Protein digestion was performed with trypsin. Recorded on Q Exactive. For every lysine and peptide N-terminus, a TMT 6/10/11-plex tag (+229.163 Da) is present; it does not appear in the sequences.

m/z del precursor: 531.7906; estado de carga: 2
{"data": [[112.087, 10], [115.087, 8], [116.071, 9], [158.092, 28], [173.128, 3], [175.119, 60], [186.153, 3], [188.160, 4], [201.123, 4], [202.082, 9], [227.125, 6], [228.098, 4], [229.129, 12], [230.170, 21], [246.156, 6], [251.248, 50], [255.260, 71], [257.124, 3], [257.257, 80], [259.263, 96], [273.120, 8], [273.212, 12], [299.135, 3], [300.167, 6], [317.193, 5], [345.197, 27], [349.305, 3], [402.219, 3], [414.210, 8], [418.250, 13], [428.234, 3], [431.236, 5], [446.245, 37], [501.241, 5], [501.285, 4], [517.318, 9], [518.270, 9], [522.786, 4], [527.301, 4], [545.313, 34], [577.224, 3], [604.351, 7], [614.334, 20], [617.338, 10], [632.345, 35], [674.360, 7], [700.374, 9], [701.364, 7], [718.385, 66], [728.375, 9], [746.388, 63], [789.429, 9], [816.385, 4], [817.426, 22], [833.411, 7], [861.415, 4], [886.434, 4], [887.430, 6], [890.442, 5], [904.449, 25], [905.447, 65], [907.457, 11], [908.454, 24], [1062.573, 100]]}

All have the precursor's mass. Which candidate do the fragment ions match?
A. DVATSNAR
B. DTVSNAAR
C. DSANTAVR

B. The b and y ions that match come to 5 for A, 13 for B and 3 for C.

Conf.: 0.99
Assignments:
| m/z | ion |
|---|---|
| 175.12 | y1 |
| 246.16 | y2 |
| 317.19 | y3 |
| 431.24 | y4 |
| 518.27 | y5 |
| 617.34 | y6 |
| 718.39 | y7 |
| 345.20 | b1 |
| 446.25 | b2 |
| 545.31 | b3 |
| 632.35 | b4 |
| 746.39 | b5 |
| 817.43 | b6 |
| 158.09 | y1-NH3 |
| 229.13 | y2-NH3 |
| 300.17 | y3-NH3 |
| 414.21 | y4-NH3 |
| 501.24 | y5-NH3 |
| 700.37 | y7-H2O |
| 701.36 | y7-NH3 |
| 428.23 | b2-H2O |
| 527.30 | b3-H2O |
| 614.33 | b4-H2O |
| 728.38 | b5-H2O |
| 418.25 | a2 |
| 517.32 | a3 |
| 604.35 | a4 |
| 789.43 | a6 |
| 522.79 | parent-H2O^2 |
| 1062.57 | parent |
| 173.13 | internal TV-CO |
| 201.12 | internal TV |
| 202.08 | internal SN |
| 257.12 | internal NAA |
| 273.12 | internal SNA |
| 112.09 | R-NH3 immonium |
| 230.17 | whole tag |